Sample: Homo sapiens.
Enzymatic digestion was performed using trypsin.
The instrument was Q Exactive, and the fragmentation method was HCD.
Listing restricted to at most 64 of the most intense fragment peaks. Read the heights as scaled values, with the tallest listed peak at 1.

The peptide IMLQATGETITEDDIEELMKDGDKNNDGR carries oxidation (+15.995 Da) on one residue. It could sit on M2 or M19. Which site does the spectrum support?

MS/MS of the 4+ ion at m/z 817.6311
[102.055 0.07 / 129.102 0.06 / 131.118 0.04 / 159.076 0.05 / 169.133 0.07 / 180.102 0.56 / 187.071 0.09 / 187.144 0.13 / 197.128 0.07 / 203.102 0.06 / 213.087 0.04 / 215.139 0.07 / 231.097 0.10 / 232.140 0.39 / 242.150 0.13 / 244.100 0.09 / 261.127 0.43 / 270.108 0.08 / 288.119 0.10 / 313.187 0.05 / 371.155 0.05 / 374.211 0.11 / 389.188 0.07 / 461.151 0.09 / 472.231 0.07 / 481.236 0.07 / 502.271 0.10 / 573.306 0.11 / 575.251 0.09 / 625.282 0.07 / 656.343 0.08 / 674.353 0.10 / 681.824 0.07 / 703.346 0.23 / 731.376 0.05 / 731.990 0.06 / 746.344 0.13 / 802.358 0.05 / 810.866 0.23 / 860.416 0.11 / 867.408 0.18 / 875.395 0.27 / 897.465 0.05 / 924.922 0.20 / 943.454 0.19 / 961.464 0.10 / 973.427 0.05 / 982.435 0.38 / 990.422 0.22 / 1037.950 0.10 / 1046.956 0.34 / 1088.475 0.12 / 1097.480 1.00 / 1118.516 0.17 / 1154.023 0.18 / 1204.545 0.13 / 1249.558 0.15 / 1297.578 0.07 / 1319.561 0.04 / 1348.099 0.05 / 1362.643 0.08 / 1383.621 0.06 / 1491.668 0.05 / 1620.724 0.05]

IM(+15.99)LQATGETITEDDIEELMKDGDKNNDGR, modified at M2. b2 at 261.127, y17++ at 982.435 and y19++ at 1097.480: consistent with M2, not with M19.

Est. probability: 99%
Labelled peaks: 232.140 y2, 575.251 y5, 703.346 y6, 875.395 y8, 990.422 y9, 1118.516 y10, 1249.558 y11, 625.282 y11++, 1362.643 y12, 681.824 y12++, 746.344 y13++, 1620.724 y14, 810.866 y14++, 867.408 y15++, 924.922 y16++, 982.435 y17++, 1046.956 y18++, 1097.480 y19++, 731.990 y19+++, 1154.023 y20++, 1204.545 y21++, 1297.578 y23++, 1348.099 y24++, 1383.621 y25++, 261.127 b2, 374.211 b3, 502.271 b4, 573.306 b5, 674.353 b6, 731.376 b7, 860.416 b8, 961.464 b9, 802.358 y14-NH3++, 973.427 y17-H2O++, 1037.950 y18-H2O++, 1088.475 y19-H2O++, 197.128 b2-CH4SO, 656.343 b6-H2O, 897.465 b9-CH4SO, 943.454 b9-H2O, 159.076 int TG, 187.071 int GE, 187.144 int TI-CO, 203.102 int ET-CO, 213.087 int ET-H2O, 215.139 int TI, 231.097 int ET, 242.150 int LQ, 270.108 int TGE-H2O, 288.119 int TGE, 313.187 int LQA, 389.188 int M(+15.99)LQ, 461.151 int TEDD, 102.055 imm(E)